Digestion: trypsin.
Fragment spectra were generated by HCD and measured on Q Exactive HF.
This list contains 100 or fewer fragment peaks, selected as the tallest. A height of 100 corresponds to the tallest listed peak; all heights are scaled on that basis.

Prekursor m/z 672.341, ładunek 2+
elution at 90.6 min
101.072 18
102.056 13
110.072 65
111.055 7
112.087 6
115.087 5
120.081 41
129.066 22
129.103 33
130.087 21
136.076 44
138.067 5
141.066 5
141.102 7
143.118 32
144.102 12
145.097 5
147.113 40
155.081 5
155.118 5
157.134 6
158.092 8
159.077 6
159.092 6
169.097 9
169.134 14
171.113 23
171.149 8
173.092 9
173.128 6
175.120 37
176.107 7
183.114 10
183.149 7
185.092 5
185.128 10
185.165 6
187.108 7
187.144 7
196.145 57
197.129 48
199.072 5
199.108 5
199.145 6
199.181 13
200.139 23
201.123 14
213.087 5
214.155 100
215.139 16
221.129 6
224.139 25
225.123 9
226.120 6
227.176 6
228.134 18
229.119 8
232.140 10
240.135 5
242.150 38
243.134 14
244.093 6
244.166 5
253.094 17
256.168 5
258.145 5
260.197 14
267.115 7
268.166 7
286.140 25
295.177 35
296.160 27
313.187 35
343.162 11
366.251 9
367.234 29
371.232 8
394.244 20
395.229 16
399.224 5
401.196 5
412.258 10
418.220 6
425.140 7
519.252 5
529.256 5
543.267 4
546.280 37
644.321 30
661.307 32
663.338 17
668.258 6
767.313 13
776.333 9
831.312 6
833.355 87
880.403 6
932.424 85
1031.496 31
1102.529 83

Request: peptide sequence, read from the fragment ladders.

With a charge of 2+, the precursor at m/z 672.341 amounts to 1342.667 Da as a neutral molecule.

y ladder as read from the C-terminus, with water plus a proton (19.018) as the base:
y1 175.120: +156.102 = R
y2 232.140: +57.020 = G
y3 418.220: +186.080 = W
y4 546.280: +128.060 = Q
y5 661.307: +115.027 = D
y6 776.333: +115.026 = D
y7 833.355: +57.022 = G
y8 932.424: +99.069 = V
y9 1031.496: +99.072 = V
y10 1102.529: +71.033 = A
From the last y ion up to MH+: 241.15 = a gap that fits L/I + Q (order open)

Stepping through the b ions from the N-terminus, beginning from a proton (1.007):
b2 242.150: +241.143 = a gap that fits L/I + Q (order open)
b3 313.187: +71.037 = A
b4 412.258: +99.071 = V

The steps fix {241.143}AVVGDDQWGR, where a mass stands for residues that they leave open.

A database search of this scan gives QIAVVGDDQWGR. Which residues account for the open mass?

Gap 241.143 -> QI (241.143)
Calculated mass 1342.663 Da; observed 1342.667 Da.

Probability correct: 99%
Ion assignments: 175.120 (y1) | 232.140 (y2) | 418.220 (y3) | 546.280 (y4) | 661.307 (y5) | 776.333 (y6) | 833.355 (y7) | 932.424 (y8) | 1031.496 (y9) | 1102.529 (y10) | 242.150 (b2) | 313.187 (b3) | 412.258 (b4) | 158.092 (y1-NH3) | 401.196 (y3-NH3) | 529.256 (y4-NH3) | 224.139 (b2-H2O) | 225.123 (b2-NH3) | 295.177 (b3-H2O) | 296.160 (b3-NH3) | 394.244 (b4-H2O) | 395.229 (b4-NH3) | 101.072 (a1) | 214.155 (a2) | 663.338 (prec-H2O^2) | 143.118 (int(AV-CO)) | 157.134 (int(IA-CO)) | 171.113 (int(AV)) | 171.149 (int(VV-CO)) | 185.128 (int(IA)) | 199.145 (int(VV)) | 244.093 (int(DQ)) | 256.168 (int(VVG)) | 112.087 (imm R-NH3) | 159.092 (imm W)